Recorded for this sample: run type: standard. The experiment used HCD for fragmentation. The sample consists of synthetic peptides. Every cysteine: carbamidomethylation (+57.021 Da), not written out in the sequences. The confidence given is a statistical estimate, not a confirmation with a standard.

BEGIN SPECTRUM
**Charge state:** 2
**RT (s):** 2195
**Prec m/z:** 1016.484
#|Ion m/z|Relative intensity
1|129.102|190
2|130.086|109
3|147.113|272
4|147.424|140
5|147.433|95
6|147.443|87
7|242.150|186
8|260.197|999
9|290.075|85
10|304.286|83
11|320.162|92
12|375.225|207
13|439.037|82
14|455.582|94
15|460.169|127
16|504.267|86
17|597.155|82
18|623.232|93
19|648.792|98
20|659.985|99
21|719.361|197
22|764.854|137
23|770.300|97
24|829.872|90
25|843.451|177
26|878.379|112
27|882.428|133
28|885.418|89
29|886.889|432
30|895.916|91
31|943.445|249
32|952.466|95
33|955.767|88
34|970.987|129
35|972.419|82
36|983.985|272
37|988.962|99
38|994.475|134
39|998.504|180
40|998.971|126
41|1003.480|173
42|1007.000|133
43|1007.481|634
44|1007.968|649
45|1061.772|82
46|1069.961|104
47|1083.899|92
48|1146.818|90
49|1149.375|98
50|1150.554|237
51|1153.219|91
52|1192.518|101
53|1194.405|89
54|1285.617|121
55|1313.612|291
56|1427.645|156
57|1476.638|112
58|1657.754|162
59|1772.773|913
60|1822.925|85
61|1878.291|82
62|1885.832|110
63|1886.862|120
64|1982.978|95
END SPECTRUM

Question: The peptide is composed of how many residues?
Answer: A total of 16 residues.

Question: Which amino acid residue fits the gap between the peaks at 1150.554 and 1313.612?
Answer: The distance between the peaks is 163.058, which fits the residue mass of tyrosine (Y), 163.063.

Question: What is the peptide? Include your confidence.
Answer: IQASRTWCFYNTEDIK (high)

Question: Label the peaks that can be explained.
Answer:
  129.10 y1-H2O
  130.09 y1-NH3
  147.11 y1
  242.15 b2
  260.20 y2
  375.23 y3
  460.17 int. NTED
  504.27 y4
  648.79 b10-NH3++
  719.36 y6
  764.85 b12++
  843.45 b7
  878.38 b14-NH3++
  882.43 y7
  886.89 b14++
  895.92 y14++
  943.45 b15++
  1003.48 b8
  1007.48 p-H2O++
  1007.97 p-NH3++
  1150.55 b9
  1285.62 a10
  1313.61 b10
  1427.65 b11
  1476.64 y11
  1657.75 b13
  1772.77 b14
  1885.83 b15